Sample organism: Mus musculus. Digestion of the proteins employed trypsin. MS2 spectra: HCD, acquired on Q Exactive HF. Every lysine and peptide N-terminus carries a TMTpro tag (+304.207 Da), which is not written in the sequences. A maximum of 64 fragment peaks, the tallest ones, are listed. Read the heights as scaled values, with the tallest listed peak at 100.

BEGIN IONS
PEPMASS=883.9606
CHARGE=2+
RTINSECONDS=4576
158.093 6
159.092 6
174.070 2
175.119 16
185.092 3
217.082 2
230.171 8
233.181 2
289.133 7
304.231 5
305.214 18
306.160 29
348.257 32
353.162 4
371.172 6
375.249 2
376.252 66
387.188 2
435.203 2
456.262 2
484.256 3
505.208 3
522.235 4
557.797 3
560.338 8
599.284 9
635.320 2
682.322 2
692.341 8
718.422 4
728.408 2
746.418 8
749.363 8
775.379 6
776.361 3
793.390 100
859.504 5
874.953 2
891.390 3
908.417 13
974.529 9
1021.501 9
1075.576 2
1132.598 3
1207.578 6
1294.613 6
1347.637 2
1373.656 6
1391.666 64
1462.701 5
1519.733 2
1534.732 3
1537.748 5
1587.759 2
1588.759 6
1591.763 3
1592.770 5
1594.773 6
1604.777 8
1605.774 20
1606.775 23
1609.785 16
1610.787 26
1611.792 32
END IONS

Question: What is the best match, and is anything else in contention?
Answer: APSWIDTGLSEMR (very high, 99%)

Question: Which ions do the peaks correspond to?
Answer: [(175.119, "y1"), (306.160, "y2"), (435.203, "y3"), (522.235, "y4"), (635.320, "y5"), (692.341, "y6"), (793.390, "y7"), (908.417, "y8"), (1021.501, "y9"), (1207.578, "y10"), (1294.613, "y11"), (1391.666, "y12"), (376.252, "b1"), (560.338, "b3"), (746.418, "b4"), (859.504, "b5"), (974.529, "b6"), (1075.576, "b7"), (1132.598, "b8"), (158.093, "y1-NH3"), (289.133, "y2-NH3"), (505.208, "y4-NH3"), (775.379, "y7-H2O"), (776.361, "y7-NH3"), (891.390, "y8-NH3"), (1373.656, "y12-H2O"), (728.408, "b4-H2O"), (348.257, "a1"), (718.422, "a4"), (874.953, "p-H2O++"), (185.092, "PS internal"), (217.082, "DT internal"), (353.162, "PSW-H2O internal"), (371.172, "PSW internal"), (387.188, "IDTG internal"), (484.256, "PSWI internal"), (599.284, "PSWID internal"), (159.092, "immonium W"), (305.214, "whole tag")]